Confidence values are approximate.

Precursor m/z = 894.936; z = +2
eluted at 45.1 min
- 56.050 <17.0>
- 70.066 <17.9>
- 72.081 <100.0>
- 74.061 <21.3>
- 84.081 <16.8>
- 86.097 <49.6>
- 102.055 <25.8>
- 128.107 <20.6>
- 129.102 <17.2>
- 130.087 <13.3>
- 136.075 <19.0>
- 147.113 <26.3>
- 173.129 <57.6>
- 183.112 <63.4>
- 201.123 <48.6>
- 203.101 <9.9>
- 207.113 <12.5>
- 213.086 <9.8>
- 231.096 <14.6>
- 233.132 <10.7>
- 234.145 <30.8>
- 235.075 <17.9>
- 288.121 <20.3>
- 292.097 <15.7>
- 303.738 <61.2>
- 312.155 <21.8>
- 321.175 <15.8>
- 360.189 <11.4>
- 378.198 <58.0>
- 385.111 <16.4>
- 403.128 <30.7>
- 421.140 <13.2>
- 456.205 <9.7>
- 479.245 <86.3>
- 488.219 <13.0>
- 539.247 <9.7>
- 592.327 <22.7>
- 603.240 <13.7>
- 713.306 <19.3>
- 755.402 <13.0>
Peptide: VTEGSM(ox)ISVNYLTGSSK
Certainty: almost certain
Alternative assignments: none in contention
Modifications: oxidation on M6
Elemental formula: C75H125N19O29S
Monoisotopic mass: 1787.8611 Da
Neutral mass: 1787.857 Da
Residues the ladder does not order: V1-T2, E3-N10
Assigned peaks: 147.113 is y1, 234.145 is y2, 321.175 is y3, 378.198 is y4, 479.245 is y5, 592.327 is y6, 755.402 is y7, 201.123 is b2, 129.102 is y1-H2O, 130.087 is y1-NH3, 360.189 is y4-H2O, 183.112 is b2-H2O, 312.155 is b3-H2O, 456.205 is b5-H2O, 603.240 is b6-H2O, 173.129 is a2, 203.101 is int TE-CO, 213.086 is int TE-H2O, 231.096 is int TE, 235.075 is int SM(ox), 288.121 is int TEG, 292.097 is int GSM(ox), 421.140 is int EGSM(ox), 72.081 is V immonium, 74.061 is T immonium, 84.081 is K-NH3 immonium, 86.097 is L/I immonium, 102.055 is E immonium, 136.075 is Y immonium

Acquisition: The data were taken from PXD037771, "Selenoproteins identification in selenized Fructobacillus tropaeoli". The sample under study is from Fructobacillus tropaeoli. Proteolysis was carried out with trypsin. The peptide ions were fragmented by HCD; the mass spectrometer was Q Exactive HF.